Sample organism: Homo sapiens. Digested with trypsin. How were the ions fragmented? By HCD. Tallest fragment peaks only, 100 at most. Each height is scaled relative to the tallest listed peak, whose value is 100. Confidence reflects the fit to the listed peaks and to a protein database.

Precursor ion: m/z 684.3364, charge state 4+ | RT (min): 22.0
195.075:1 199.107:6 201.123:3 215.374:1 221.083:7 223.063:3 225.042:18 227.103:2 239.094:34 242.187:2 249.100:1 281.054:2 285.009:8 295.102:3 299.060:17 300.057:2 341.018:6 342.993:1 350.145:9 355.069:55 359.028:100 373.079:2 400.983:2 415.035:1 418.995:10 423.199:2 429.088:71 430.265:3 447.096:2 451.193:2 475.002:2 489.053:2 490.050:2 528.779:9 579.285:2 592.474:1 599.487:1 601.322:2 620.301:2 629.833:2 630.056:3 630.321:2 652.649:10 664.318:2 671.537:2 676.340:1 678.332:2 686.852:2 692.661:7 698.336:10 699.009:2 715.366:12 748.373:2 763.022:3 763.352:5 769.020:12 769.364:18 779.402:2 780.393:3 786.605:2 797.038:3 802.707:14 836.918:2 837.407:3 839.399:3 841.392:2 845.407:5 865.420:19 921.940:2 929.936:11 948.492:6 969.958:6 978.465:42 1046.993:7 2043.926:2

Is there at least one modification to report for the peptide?
No, none to report.

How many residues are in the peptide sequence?
A total of 27 residues.

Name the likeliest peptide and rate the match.
SLKTPDHPEGNEGNGPRPYGGGAASLR 99%

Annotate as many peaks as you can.
* 201.123 = b2
* 350.145 = int(PDH)
* 430.265 = b4
* 451.193 = int(TPDH)
* 601.322 = y12^2
* 620.301 = y19^3
* 629.833 = y13^2
* 652.649 = y20^3
* 678.332 = y14-17^2
* 686.852 = y14^2
* 698.336 = y21^3
* 715.366 = y15^2
* 769.020 = y23^3
* 779.402 = b7
* 802.707 = y24^3
* 836.918 = y17^2
* 845.407 = y25^3
* 865.420 = y18^2
* 929.936 = y19^2
* 948.492 = y10
* 969.958 = y20-17^2
* 978.465 = y20^2
* 1046.993 = y21^2

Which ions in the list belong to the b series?
b2, b4 and b7.